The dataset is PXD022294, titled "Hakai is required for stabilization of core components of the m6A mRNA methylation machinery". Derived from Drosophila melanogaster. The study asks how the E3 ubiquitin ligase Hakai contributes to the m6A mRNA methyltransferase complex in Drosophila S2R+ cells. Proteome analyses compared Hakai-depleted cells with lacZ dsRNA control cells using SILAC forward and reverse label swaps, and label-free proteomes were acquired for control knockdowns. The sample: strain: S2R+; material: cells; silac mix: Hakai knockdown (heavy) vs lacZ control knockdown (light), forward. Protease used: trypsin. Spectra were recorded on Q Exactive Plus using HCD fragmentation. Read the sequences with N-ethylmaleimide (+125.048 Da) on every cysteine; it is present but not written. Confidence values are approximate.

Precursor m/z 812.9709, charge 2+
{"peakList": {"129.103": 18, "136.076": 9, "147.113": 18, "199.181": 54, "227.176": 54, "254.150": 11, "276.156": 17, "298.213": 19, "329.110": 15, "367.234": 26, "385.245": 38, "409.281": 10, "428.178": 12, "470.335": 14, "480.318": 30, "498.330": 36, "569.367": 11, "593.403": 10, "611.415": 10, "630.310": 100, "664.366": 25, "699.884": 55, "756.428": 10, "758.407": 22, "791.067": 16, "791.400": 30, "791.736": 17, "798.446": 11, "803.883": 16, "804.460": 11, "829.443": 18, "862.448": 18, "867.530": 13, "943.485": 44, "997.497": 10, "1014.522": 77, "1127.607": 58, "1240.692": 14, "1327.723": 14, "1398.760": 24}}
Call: LIASLLANAKPQEQ(+0.98)K 0.98
Modifications: deamidation on Q14 | Monoisotopic mass: 1623.9196 Da | Precursor mass error: +4.7 ppm | Species: Drosophila melanogaster | Neutral mass: 1623.927 Da | Residues whose order the peaks leave open: P11-E13
Ion assignments:
129.10  y1-H2O
147.11  y1
199.18  a2
227.18  b2
276.16  y2
298.21  b3
367.23  b4-H2O
385.25  b4
470.34  a5
480.32  b5-H2O
498.33  b5
593.40  b6-H2O
611.42  b6
630.31  y5
664.37  y12++
699.88  y13++
756.43  y14++
758.41  y6
804.46  precursor-NH3++
829.44  y7
867.53  b9
943.49  y8
997.50  y9-NH3
1014.52  y9
1127.61  y10
1240.69  y11
1327.72  y12
1398.76  y13